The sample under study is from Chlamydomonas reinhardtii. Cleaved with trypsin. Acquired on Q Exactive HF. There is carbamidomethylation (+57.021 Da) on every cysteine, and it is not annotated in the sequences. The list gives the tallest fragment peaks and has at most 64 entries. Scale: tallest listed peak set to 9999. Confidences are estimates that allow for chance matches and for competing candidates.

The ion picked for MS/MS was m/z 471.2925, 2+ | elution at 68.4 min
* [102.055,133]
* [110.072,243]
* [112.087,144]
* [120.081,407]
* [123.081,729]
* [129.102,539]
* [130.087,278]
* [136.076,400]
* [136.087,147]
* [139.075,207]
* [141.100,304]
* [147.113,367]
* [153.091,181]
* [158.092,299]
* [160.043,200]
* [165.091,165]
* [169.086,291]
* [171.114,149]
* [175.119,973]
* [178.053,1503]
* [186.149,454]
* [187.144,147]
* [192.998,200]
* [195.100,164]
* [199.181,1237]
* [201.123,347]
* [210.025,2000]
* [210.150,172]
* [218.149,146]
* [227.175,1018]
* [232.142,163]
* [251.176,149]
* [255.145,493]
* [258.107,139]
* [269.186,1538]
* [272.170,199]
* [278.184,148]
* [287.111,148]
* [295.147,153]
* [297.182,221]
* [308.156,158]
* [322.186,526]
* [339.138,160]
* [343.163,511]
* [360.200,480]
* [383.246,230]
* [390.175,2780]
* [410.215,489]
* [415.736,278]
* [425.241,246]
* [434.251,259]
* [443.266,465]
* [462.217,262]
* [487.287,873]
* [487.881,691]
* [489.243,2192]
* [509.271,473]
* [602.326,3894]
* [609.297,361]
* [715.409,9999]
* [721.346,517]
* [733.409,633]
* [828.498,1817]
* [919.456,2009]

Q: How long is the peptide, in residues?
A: The peptide is 8 residues long.

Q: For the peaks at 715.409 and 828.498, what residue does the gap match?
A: The separation is 113.089, consistent with leucine or isoleucine (L/I) at residue mass 113.084.

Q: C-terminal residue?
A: R, that is, arginine.

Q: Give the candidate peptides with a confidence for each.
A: ILLLEQGR - firm, 98%

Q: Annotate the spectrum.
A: 175.119: y1; 232.142: y2; 360.200: y3; 489.243: y4; 602.326: y5; 715.409: y6; 828.498: y7; 227.175: b2; 158.092: y1-NH3; 199.181: a2; 258.107: int. EQ; 102.055: Imm-E; 112.087: Imm-R-NH3